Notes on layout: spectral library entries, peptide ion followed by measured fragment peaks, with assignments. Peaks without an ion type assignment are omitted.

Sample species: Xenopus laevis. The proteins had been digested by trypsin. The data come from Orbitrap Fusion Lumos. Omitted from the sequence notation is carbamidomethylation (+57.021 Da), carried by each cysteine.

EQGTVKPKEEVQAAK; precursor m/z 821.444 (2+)
129.102=52 [y1-H2O]
130.087=19 [y1-NH3]
147.112=23 [y1]
218.149=26 [y2]
240.099=24 [b2-H2O]
258.105=28 [b2]
289.186=28 [y3]
398.169=39 [b4-H2O]
756.913=25 [y14++]
812.430=78 [parent-H2O++]
812.939=87 [parent-NH3++]
999.549=100 [y9]
1126.587=25 [b10]
Posterior probability: 0.99